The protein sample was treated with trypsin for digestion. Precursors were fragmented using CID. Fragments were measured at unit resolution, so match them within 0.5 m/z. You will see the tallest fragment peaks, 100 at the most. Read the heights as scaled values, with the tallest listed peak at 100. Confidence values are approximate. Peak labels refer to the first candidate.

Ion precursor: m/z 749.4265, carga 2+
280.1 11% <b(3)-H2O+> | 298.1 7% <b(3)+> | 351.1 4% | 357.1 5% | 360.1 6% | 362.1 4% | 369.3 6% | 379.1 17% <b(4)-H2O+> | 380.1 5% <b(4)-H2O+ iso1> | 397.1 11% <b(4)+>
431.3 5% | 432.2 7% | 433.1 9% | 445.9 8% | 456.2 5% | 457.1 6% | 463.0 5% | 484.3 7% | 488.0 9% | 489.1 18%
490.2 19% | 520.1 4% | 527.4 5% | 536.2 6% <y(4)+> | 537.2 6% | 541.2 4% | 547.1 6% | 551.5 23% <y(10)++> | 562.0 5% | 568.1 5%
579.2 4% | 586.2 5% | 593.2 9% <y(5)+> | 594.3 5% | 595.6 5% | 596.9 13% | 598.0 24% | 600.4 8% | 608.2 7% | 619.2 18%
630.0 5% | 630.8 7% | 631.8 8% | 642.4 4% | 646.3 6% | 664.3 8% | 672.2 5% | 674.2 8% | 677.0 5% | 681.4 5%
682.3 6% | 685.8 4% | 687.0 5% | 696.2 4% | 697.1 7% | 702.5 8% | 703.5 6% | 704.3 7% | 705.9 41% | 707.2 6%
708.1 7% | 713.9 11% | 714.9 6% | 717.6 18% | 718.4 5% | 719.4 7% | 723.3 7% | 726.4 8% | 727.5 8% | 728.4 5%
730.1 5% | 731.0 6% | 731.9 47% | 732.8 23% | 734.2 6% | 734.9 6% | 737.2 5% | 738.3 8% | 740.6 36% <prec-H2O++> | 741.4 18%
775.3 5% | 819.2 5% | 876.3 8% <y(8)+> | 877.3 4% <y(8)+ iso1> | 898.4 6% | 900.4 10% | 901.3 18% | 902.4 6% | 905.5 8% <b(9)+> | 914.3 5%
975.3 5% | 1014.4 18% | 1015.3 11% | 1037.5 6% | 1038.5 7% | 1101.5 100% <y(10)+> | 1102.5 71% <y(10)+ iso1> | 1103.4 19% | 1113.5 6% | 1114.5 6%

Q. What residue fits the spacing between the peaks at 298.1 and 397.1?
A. The two peaks differ by 99.0; this matches valine (V), residue mass 99.1.

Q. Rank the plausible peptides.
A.
#1 PLSVPQGIIGLM(ox)TR, 99%

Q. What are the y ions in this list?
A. y4, y5, y8 and y10.